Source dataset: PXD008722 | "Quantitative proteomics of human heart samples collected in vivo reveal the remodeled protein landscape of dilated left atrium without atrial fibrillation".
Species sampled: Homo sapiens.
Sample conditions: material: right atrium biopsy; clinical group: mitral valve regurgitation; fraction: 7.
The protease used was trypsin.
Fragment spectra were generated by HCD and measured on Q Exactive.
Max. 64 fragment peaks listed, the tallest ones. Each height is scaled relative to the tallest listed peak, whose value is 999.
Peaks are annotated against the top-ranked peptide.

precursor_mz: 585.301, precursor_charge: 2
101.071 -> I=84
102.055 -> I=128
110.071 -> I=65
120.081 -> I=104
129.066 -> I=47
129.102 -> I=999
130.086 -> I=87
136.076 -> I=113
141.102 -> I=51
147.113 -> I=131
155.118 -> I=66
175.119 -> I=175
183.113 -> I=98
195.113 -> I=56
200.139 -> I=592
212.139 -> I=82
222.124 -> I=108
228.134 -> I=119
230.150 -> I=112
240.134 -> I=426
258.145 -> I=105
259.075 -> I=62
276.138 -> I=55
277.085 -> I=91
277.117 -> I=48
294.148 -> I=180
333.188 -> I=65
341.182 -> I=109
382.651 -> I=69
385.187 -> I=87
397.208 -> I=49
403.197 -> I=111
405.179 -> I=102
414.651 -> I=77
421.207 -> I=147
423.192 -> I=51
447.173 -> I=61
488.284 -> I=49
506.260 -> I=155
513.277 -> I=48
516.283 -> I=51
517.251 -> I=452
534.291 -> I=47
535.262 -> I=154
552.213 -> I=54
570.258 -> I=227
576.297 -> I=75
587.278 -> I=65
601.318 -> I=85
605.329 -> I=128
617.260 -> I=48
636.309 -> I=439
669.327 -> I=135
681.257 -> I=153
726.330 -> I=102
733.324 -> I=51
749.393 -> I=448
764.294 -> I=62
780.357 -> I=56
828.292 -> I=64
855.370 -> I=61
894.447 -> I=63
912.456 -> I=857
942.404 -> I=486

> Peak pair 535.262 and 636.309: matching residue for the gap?
The interval measures 101.047 and matches threonine (T), residue mass 101.048.

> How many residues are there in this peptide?
Length: 9 residues.

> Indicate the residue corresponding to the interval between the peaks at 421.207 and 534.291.
Gap of 113.084 observed, consistent with residue mass 113.084 for leucine or isoleucine (L/I).

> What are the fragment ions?
y1 = 175.12, y3 = 333.19, y4 = 535.26, y5 = 636.31, y6 = 749.39, y7 = 912.46, b2 = 258.15, b3 = 421.21, b4 = 534.29, y4-H2O = 517.25, y7-H2O = 894.45, b2-H2O = 240.13, b3-H2O = 403.20, b4-H2O = 516.28, a1 = 102.06, a2 = 230.15, p-H2O 2+ = 576.30, Imm-Y = 136.08

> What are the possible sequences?
EKYLTW(+15.99)ASR (confidence 0.90)

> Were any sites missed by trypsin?
It contains 1, located after K2.

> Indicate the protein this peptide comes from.
Immunoglobulin alpha-2 heavy chain (P0DOX2), residues 376 to 384 (shared; other genes: 2).

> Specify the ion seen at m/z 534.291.
m/z: 534.291 | Ion: b4 | Description: the first 4 residues (EKYL), charge 1+

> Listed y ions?
y1, y3, y4, y5, y6 and y7.